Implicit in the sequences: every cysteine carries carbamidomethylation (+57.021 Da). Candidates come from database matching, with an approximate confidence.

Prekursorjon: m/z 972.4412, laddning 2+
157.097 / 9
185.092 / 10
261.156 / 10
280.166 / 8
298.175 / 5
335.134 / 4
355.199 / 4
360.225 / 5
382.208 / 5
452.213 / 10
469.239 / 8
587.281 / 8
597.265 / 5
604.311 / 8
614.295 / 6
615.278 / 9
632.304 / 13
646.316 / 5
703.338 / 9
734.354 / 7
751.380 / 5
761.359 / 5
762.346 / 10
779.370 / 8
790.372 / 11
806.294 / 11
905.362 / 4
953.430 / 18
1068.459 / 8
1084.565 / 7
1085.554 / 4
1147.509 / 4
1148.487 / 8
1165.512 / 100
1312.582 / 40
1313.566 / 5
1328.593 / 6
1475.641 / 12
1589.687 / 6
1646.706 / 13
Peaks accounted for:
261.156,y_2
360.225,y_3
646.316,y_6
703.338,y_7
790.372,y_8
953.430,y_9
1068.459,y_10
1165.512,y_11
1312.582,y_12
1475.641,y_13
1589.687,y_14
1646.706,y_15
185.092,b_2
298.175,b_3
355.199,b_4
469.239,b_5
632.304,b_6
779.370,b_7
1147.509,y_11-H2O
1148.487,y_11-NH3
280.166,b_3-H2O
452.213,b_5-NH3
614.295,b_6-H2O
615.278,b_6-NH3
761.359,b_7-H2O
762.346,b_7-NH3
157.097,a_2
604.311,a_6
751.380,a_7
335.134,internal-GNY
382.208,internal-PLGN
Candidate: SPLGNYFPDYSGGNDVNK
Estimated confidence: very high
Next best: none
PTMs: none; Chemical formula: C86H122N22O30; Monoisotopic mass: 1942.8697 Da; Matched intensity: 87%; Backbone bonds with an ion: 13 of 17; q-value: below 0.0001; Protein match: GSA3 (gsa3, A0A8S8ZSV0); Location: 288-305; Observed mass: 1942.868 Da; Residues whose order the peaks leave open: S1-P2, G13-D15, N17-K18

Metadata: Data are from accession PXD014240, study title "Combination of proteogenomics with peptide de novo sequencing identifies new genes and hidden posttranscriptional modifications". Sampled organism(s): Sordaria macrospora. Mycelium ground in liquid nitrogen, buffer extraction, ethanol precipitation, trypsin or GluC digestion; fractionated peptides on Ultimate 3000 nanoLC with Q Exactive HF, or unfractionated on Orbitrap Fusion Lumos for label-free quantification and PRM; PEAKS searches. Recorded for this sample: strain: R19027 (wild type); genotype: wild type; genome: PRJNA391581; material: mycelium; time: 7 days; medium: BMM liquid medium; method: trypsin digestion, pH 8. Peptides were generated by digestion with trypsin.